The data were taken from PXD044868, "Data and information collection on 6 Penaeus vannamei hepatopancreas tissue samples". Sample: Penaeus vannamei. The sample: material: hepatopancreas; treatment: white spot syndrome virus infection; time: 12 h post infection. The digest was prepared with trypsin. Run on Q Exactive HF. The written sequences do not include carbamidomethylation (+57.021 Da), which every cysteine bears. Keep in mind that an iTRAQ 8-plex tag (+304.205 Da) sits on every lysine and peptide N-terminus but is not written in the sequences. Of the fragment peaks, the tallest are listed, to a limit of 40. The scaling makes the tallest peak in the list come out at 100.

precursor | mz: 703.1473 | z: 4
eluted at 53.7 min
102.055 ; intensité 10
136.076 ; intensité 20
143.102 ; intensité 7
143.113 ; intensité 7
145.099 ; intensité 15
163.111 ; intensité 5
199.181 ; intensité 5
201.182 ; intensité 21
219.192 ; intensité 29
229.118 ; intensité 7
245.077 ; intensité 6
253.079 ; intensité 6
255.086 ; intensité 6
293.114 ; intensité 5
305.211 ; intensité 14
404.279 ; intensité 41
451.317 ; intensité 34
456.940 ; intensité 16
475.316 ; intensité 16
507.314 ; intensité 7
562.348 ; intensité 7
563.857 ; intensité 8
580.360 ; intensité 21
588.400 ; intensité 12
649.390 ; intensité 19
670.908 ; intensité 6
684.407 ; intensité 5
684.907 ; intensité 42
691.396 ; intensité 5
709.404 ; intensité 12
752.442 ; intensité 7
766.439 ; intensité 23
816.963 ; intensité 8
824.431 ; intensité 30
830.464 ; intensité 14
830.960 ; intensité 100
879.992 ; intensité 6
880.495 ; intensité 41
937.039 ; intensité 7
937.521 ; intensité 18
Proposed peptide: FKELGNAYEVLIDEEK
Chance of being right: 99%
Molecular formula: C107[13C]21H205N28[15N]3O38
Matched intensity: 65%
Bonds covered: 12 of 15
Protein match: J domain-containing protein (C7M84_023346, A0A423U424)
Position in protein: 136-151
Taxon: Penaeus vannamei
Residues the ladder does not order: F1-E3, G5-N6
Labelled peaks: 451.317 [y1], 580.360 [y2], 709.404 [y3], 824.431 [y4], 937.521 [y5], 507.314 [b3^2], 563.857 [b4^2], 649.390 [b6^2], 684.907 [b7^2], 766.439 [b8^2], 830.960 [b9^2], 880.495 [b10^2], 937.039 [b11^2], 562.348 [y2-H2O], 691.396 [y3-H2O], 229.118 [internal EV], 245.077 [internal DE], 293.114 [internal YE], 102.055 [imm E], 136.076 [imm Y], 305.211 [tag ion]